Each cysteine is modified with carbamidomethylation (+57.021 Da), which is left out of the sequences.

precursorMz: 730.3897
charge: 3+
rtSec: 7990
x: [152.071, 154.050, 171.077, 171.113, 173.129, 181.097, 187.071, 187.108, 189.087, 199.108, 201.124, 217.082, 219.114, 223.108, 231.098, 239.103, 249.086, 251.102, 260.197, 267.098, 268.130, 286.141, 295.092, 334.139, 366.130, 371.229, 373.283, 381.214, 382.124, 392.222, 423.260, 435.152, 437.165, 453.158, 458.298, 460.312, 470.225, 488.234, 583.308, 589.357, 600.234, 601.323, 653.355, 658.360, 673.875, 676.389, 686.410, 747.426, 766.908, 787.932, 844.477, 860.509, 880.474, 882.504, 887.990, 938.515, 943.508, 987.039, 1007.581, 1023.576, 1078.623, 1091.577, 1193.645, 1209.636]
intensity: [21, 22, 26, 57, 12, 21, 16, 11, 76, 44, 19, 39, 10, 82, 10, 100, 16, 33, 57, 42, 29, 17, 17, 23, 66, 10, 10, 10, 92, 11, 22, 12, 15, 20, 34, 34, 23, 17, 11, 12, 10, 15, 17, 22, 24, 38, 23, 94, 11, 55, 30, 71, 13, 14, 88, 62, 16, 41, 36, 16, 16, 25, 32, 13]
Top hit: SEPTSLIDRVPNGGITEYIK 0.99
Formula: C96H157N25O33
Share of listed intensity explained: 30%
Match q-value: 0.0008
Observed mass: 2188.147 Da
Fragment assignments:
189.087,a2
217.082,b2
260.197,y2
286.141,a3
423.260,y3
653.355,y5
658.360,y18(3+)
673.875,y12(2+)
787.932,y14(2+)
844.477,y15(2+)
880.474,y8
887.990,y16(2+)
938.515,y17(2+)
987.039,y18(2+)
1091.577,y10

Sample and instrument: The study's record names Caenorhabditis elegans and Homo sapiens. Enzyme: trypsin. Acquired on Q Exactive HF with HCD.